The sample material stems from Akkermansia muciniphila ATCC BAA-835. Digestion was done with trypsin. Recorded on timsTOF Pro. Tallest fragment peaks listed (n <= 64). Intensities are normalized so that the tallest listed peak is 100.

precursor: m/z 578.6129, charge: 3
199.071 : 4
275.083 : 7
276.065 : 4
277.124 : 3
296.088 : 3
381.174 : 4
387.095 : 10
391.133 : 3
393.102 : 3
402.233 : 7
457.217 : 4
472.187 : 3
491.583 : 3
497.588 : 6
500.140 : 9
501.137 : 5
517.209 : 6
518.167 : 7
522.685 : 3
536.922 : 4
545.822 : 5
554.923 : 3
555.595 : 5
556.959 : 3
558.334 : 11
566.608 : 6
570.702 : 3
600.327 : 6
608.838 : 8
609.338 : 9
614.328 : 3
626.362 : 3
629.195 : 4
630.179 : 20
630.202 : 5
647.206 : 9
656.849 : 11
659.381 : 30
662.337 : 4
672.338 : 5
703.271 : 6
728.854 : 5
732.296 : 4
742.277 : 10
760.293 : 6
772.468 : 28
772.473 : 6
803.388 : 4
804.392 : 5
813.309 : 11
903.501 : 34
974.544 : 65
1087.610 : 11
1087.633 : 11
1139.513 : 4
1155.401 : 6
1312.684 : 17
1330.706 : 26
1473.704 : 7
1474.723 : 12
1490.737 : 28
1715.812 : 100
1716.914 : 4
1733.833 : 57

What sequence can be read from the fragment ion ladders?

The neutral mass calculated from the precursor m/z 578.6129 and charge 3+ is 1732.817 Da.

y series from the C-terminal end, starting value H2O + H+ (19.018):
y 402.233: +383.215 = residues not identified by this step
y 558.334: +156.101 = R
y 659.381: +101.047 = T
y 772.468: +113.087 = L/I
y 903.501: +131.033 = M
y 974.544: +71.043 = A
y 1087.633: +113.089 = L/I
y 1330.706: +243.073 = a gap consistent with D + Q, or E + N
y 1490.737: +160.031 = C(+57.02)
From the end of the y ladder to the whole peptide (MH+): 243.09 = a gap consistent with D + Q, or E + N, or G + W

b ions, from the N-terminus, starting at a proton (1.007):
b 518.167: +517.160 = residues not identified by this step
b 647.206: +129.039 = E
b 760.293: +113.087 = L/I

The complement of y 1330.706 lies 114.04 from b 518.167: N

Combined: [gap 243.09]C[Carbamidomethyl]NELAMLTR[gap 383.215]. These steps give only the mass of each gap. Each L may be isoleucine.

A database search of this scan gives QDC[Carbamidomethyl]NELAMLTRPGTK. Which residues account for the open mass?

The gap of 243.09 is QD, calculated 243.086.
The gap of 383.215 is PGTK, calculated 383.217.
The peptide's calculated mass is 1732.824 Da.

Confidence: 0.99
Interpreted peaks:
402.233  y(4)
558.334  y(5)
659.381  y(6)
772.468  y(7)
903.501  y(8)
974.544  y(9)
1087.633  y(10)
608.838  y(11)++
1330.706  y(12)
1490.737  y(13)
497.588  y(13)+++
803.388  y(14)++
518.167  b(4)
647.206  b(5)
760.293  b(6)
600.327  y(11)-NH3++
1312.684  y(12)-H2O
656.849  y(12)-H2O++
1473.704  y(13)-NH3
387.095  b(3)-NH3
501.137  b(4)-NH3
629.195  b(5)-H2O
630.179  b(5)-NH3
742.277  b(6)-H2O
813.309  b(7)-H2O
732.296  a(6)
1733.833  precursor
276.065  DC[Carbamidomethyl] internal
517.209  C[Carbamidomethyl]NEL internal
609.338  y(11)++ iso1